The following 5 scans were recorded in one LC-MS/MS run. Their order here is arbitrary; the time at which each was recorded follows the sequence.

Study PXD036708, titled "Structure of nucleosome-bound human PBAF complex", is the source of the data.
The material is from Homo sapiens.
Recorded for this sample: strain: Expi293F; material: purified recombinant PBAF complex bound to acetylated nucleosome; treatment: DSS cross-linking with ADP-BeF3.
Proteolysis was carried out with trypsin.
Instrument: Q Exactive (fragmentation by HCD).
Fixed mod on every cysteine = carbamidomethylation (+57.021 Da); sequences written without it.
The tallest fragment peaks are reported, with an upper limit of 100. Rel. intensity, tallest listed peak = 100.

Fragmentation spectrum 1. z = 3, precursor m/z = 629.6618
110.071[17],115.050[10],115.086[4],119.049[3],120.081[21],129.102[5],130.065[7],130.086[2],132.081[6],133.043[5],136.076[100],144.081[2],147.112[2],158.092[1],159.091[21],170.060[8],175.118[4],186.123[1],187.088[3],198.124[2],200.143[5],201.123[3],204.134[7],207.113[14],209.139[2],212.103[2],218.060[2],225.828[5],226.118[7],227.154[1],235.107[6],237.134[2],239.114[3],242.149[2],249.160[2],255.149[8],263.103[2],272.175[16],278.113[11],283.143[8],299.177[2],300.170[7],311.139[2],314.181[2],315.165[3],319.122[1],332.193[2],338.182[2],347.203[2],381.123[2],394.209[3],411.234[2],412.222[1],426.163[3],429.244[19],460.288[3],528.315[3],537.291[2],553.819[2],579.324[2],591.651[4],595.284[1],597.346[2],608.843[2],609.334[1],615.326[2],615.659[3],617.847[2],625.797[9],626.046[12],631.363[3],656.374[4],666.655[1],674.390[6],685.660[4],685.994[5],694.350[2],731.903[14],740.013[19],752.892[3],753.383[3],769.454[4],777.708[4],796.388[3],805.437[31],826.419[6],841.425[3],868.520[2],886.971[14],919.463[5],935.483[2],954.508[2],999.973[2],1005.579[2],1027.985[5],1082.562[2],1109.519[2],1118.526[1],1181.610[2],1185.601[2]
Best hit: (+43.01)-AYFDLQTHVIQVPQGK
Confidence: fairly confident
Also possible: none in contention
Assigned peaks: y_1 (147.112), y_2 (204.134), y_3 (332.193), y_4 (429.244), y_5 (528.315), y_6 (656.374), y_7 (769.454), y_8 (868.520), y_9 (1005.579), y_10++ (553.819), y_11++ (617.847), y_12++ (674.390), y_13++ (731.903), y_14++ (805.437), y_14+++ (537.291), y_15++ (886.971), y_15+++ (591.651), b_1 (115.050), b_2 (278.113), b_9 (1118.526), y_1-H2O (129.102), y_1-NH3 (130.086), y_2-H2O (186.123), y_3-H2O (314.181), y_3-NH3 (315.165), y_4-H2O (411.234), y_4-NH3 (412.222), y_11-H2O++ (608.843), y_11-NH3++ (609.334), PQ-CO internal (198.124), HV-CO internal (209.139), PQ internal (226.118), FD-CO internal (235.107), HV internal (237.134), TH internal (239.114), LQ internal (242.149), FD internal (263.103), YF-CO internal (283.143), YF internal (311.139), THV internal (338.182), YFD internal (426.163), immonium H (110.071), immonium F (120.081), immonium Y (136.076)
RT (min): 83.3

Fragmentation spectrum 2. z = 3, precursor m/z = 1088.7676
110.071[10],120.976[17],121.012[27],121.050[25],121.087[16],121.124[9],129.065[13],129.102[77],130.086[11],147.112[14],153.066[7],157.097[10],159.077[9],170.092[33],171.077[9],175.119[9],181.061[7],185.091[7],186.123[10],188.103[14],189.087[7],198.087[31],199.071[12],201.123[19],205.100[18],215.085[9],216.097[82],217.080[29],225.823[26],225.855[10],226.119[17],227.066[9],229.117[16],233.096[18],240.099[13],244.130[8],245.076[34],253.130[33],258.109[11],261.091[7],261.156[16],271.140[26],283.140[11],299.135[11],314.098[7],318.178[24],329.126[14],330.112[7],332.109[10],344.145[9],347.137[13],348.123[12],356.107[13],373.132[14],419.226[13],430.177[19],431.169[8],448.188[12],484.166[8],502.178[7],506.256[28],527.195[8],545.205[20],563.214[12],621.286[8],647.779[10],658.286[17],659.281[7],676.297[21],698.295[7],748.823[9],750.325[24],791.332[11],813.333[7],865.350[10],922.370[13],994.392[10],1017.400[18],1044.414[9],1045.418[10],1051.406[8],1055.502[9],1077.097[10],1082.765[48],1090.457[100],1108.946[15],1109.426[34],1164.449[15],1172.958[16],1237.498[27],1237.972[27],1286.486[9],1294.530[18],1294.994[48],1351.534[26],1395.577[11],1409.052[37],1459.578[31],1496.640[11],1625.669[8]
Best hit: GGTMTDLDEQEDESMETTGKDEDEN(+0.98)STGNK
Confidence: fairly confident
Also possible: none in contention
Assigned peaks: y_1 (147.112), y_2 (261.156), y_3 (318.178), y_4 (419.226), y_5 (506.256), y_6 (621.286), y_7 (750.325), y_8 (865.350), y_9 (994.392), y_10 (1109.426), y_11 (1237.498), y_12 (1294.530), y_12++ (647.779), y_13 (1395.577), y_13++ (698.295), y_14 (1496.640), y_14++ (748.823), y_15 (1625.669), y_15++ (813.333), y_17++ (922.370), y_19++ (1044.414), y_20++ (1108.946), y_21++ (1172.958), y_23++ (1294.994), y_24++ (1351.534), y_25++ (1409.052), y_26++ (1459.578), b_3 (216.097), b_4 (347.137), b_5 (448.188), b_6 (563.214), b_7 (676.297), b_8 (791.332), y_1-H2O (129.102), y_1-NH3 (130.086), y_2-NH3 (244.130), y_21-NH3++ (1164.449), y_23-NH3++ (1286.486), b_3-H2O (198.087), b_4-H2O (329.126), b_5-H2O (430.177), b_6-H2O (545.205), b_7-H2O (658.286), a_3 (188.103), prec-H2O+++ (1082.765), GT internal (159.077), ST-H2O internal (171.077), GK internal (186.123), ST internal (189.087), TD-H2O internal (199.071), DL-CO internal (201.123), TM-CO internal (205.100), TM-H2O internal (215.085), TD internal (217.080), DE-H2O internal (227.066), DL internal (229.117), TM internal (233.096), EQ-H2O internal (240.099), DE internal (245.076), EQ internal (258.109), ME internal (261.091), DES-H2O internal (314.098), MTD-H2O internal (330.112), DES internal (332.109), DLD internal (344.145), MTD internal (348.123), DEQ internal (373.132), DEQE internal (502.178)
RT (min): 41.3

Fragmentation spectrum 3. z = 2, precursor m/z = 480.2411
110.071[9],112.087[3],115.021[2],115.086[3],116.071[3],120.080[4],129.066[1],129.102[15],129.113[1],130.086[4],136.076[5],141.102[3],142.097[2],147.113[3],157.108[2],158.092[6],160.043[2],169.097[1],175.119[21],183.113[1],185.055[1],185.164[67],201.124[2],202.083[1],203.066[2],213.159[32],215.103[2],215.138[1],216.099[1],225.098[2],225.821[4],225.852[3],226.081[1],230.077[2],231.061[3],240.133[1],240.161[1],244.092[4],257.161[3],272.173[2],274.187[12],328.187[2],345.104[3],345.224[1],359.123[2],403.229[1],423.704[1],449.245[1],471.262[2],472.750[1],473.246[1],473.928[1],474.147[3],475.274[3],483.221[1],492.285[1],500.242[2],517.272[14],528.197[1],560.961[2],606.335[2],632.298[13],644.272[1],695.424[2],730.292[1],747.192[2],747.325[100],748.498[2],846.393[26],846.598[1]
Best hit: IVDDNEVR
Confidence: confident
Also possible: none in contention
Assigned peaks: y_1 (175.119), y_2 (274.187), y_3 (403.229), y_4 (517.272), y_5 (632.298), y_6 (747.325), y_7 (846.393), y_7++ (423.704), b_2 (213.159), b_3 (328.187), y_1-H2O (157.108), y_1-NH3 (158.092), y_2-NH3 (257.161), y_4-NH3 (500.242), y_6-NH3 (730.292), a_2 (185.164), DN-CO internal (202.083), DD-CO internal (203.066), VD internal (215.103), NE-CO internal (216.099), NE-H2O internal (226.081), DN internal (230.077), DD internal (231.061), NE internal (244.092), DDN internal (345.104), DDNE internal (474.147), immonium R-NH3 (112.087), immonium R (129.113)
RT (min): 17.8

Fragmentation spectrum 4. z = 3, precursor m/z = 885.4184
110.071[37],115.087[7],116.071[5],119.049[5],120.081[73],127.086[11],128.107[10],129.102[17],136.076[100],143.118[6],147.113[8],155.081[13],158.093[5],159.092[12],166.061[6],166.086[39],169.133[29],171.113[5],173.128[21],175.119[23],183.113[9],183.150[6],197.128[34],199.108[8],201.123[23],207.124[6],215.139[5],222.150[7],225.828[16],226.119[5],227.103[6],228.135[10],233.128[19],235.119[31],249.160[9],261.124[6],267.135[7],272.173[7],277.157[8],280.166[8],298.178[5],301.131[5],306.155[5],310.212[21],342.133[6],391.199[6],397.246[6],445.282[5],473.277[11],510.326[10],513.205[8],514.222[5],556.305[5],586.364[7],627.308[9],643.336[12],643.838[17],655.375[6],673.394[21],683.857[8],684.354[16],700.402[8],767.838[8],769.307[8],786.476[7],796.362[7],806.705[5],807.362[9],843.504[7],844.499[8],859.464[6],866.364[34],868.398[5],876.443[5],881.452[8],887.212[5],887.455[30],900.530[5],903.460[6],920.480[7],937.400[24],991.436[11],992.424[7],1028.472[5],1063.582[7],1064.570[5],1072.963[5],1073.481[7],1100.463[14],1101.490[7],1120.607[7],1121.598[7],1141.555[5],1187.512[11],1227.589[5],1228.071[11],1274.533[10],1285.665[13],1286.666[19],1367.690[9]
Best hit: VTPVLYLNYGPYSSYAPHYDSTF
Confidence: confident
Also possible: none in contention
Assigned peaks: y_1 (166.086), y_2 (267.135), y_6 (769.307), y_7 (866.364), y_8 (937.400), y_9 (1100.463), y_10 (1187.512), y_11 (1274.533), y_13++ (767.838), y_17++ (991.436), y_18++ (1072.963), y_21++ (1227.589), b_2 (201.123), b_3 (298.178), b_4 (397.246), b_5 (510.326), b_6 (673.394), b_7 (786.476), b_8 (900.530), b_9 (1063.582), b_10 (1120.607), b_2-H2O (183.113), b_3-H2O (280.166), b_6-H2O (655.375), a_2 (173.128), GP-CO internal (127.086), GP internal (155.081), PV-CO internal (169.133), TP-CO internal (171.113), PV internal (197.128), TP internal (199.108), PH-CO internal (207.124), LN internal (228.135), PY-CO internal (233.128), PH internal (235.119), LY-CO internal (249.160), PY internal (261.124), LY internal (277.157), HY internal (301.131), APH internal (306.155), PVL internal (310.212), YLN internal (391.199), PVLY internal (473.277), PHYD internal (513.205), PVLYL internal (586.364), PVLYLN internal (700.402), immonium H (110.071), immonium F (120.081), immonium Y (136.076)
RT (min): 100.2

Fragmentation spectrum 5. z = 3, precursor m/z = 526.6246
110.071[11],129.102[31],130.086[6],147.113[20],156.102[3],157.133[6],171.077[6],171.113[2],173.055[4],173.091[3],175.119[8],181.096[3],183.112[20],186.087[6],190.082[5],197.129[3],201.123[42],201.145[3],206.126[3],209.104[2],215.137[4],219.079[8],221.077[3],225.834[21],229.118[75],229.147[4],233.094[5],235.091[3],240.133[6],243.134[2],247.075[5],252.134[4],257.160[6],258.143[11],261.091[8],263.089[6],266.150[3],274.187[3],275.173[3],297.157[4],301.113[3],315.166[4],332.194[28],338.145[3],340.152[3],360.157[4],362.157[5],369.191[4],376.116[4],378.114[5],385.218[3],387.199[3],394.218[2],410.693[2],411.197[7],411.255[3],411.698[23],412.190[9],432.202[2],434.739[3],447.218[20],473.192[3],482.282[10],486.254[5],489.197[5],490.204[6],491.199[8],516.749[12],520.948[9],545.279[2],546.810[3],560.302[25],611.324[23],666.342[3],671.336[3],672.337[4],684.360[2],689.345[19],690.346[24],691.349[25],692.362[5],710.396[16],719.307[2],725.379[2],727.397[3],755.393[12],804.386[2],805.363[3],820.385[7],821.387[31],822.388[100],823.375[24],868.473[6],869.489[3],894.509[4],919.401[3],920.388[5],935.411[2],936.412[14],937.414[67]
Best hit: KEEVPTALVEAHVR
Confidence: confident
Also possible: none in contention
Assigned peaks: y_1 (175.119), y_2 (274.187), y_3++ (206.126), y_4 (482.282), y_5 (611.324), y_6 (710.396), y_8 (894.509), y_10++ (546.810), y_13++ (725.379), b_2 (258.143), b_4 (486.254), b_6 (684.360), b_7 (755.393), b_8 (868.473), b_8++ (434.739), y_2-NH3 (257.160), y_3-NH3 (394.218), y_5-H2O++ (297.157), b_2-H2O (240.133), b_6-H2O (666.342), b_7-H2O++ (369.191), a_7 (727.397), prec-NH3+++ (520.948), immonium H (110.071)
RT (min): 38.5